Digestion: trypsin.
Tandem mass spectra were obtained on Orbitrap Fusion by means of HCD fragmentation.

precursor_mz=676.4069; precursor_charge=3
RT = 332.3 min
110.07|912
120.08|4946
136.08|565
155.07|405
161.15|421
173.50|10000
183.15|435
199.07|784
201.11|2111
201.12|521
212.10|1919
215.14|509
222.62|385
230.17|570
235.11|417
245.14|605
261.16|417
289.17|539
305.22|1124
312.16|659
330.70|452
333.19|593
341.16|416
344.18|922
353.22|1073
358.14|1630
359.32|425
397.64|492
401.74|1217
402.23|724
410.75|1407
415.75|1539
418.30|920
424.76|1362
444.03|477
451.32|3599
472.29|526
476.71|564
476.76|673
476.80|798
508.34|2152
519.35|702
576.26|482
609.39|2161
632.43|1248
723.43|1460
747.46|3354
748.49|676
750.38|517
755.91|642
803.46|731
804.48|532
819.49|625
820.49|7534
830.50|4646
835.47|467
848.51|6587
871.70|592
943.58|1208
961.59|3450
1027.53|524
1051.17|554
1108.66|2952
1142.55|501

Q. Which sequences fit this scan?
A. (tmtpro)-LTLDTIFVPNTGK(tmtpro), confident, 99%

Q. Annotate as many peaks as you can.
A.
120.08: immonium F
212.10: int PN
215.14: int TL
261.16: int IF
305.22: cleaved tag
353.22: y4-18^2
401.74: y5-18^2
402.23: y5-17^2
410.75: y5^2
418.30: b1
451.32: y1
508.34: y2
519.35: b2
609.39: y3
632.43: b3
723.43: y4
747.46: b4
803.46: y5-17
820.49: y5
830.50: b5-18
848.51: b5
943.58: b6-18
961.59: b6
1108.66: b7

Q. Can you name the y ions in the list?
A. y1, y2, y3, y4 and y5.

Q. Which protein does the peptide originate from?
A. Non-selective voltage-gated ion channel VDAC3 (Vdac3, Q60931), residues 97 to 109.